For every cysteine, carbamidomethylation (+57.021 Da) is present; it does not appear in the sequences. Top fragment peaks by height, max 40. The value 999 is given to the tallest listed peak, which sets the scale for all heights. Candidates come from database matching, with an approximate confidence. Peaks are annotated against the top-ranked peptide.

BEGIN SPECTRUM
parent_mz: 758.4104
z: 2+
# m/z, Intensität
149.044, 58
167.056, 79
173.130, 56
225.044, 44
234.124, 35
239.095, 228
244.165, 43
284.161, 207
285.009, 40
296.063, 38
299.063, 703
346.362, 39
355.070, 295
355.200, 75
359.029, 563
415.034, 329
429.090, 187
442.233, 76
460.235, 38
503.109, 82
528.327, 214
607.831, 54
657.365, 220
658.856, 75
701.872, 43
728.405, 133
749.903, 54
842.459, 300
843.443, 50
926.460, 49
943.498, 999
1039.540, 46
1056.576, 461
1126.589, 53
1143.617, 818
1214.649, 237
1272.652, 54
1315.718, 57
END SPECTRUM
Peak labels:
244.165	y2 +PK
528.327	y5 +GAR
657.365	y6 +E
728.405	y7 +A
842.459	y8 +N
943.498	y9 +T
1056.576	y10 +L
1143.617	y11 +S
1214.649	y12 +A
607.831	y12^2
1315.718	y13 +T
701.872	y14^2 +S
460.235	b5
1272.652	b13
926.460	y9-NH3
1039.540	y10-NH3
1126.589	y11-NH3
284.161	b3-H2O
355.200	b4-H2O
442.233	b5-H2O
173.130	a2
749.903	prec-NH3^2
Candidate: LSTASLTNAEGARPK
P(correct): 99%
Mods: none
Mass error: +0.6 ppm
Intensity explained: 60%
Bonds covered: 11 of 14
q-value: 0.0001
Precursor neutral mass: 1514.806 Da
Order taken from the database: G11-R13, P14-K15

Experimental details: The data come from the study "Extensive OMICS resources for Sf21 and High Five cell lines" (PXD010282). Species listed for the study: Spodoptera frugiperda and Trichoplusia ni. Conditions of this sample: strain: High Five; material: cells; extract: tryptic peptides, high pH reversed-phase prefractionated; method: MaxQuant Andromeda peak list, HCD FTMS. Enzymatic digestion was performed using trypsin. The peak lists were processed by MaxQuant, which moves fragments of known charge to their 1+ m/z.